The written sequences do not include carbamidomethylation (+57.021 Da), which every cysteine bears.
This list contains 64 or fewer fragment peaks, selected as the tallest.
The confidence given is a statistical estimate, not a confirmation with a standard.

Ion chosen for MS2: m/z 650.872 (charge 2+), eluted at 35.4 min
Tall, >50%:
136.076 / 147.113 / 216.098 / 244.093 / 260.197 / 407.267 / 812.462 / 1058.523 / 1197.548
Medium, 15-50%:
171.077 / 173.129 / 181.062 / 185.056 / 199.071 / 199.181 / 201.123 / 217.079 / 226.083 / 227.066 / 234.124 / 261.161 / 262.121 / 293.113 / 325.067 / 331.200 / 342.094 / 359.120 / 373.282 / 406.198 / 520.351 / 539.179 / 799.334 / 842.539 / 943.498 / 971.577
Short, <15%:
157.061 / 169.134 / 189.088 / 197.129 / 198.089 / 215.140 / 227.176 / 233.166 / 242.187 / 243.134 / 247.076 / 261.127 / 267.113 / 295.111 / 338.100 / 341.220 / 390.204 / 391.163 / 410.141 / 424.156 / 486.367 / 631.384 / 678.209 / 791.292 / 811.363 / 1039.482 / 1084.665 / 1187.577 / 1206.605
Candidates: {"TDIENEIILLK": 0.99}
Modifications: none
Chemical formula: C58H101N13O20
Theoretical neutral mass: 1299.7286 Da
Cleavages seen: 7 of 10
Residues the ladder does not order: T1-D2, N5-I7
Interpreted peaks: 147.113 y(1) | 189.088 a(2) | 199.071 b(2)-H2O | 217.079 b(2) | 242.187 y(2)-H2O | 260.197 y(2) | 373.282 y(3) | 486.367 y(4) | 842.539 y(7) | 971.577 y(8) | 1084.665 y(9)
Probable second peptide in the scan: NEDMYEIFLK, charge 2, m/z 651.31; its peaks: 244.093 b(2) | 359.120 b(3) | 407.267 y(3) | 520.351 y(4) | 812.462 y(6) | 943.498 y(7) | 1058.523 y(8)

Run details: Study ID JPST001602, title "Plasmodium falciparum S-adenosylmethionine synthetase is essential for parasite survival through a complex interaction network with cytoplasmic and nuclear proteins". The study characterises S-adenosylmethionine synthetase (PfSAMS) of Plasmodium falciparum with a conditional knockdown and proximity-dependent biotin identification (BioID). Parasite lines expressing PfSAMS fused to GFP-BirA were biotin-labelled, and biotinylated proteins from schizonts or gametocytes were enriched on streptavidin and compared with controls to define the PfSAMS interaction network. Experimental condition: organism: Plasmodium falciparum; strain: NF54; extract: streptavidin pull-down of biotinylated proteins; method: nanoLC-MS/MS Orbitrap Exploris 480 DDA positive mode. For digestion, trypsin was used. Which fragmentation method? HCD.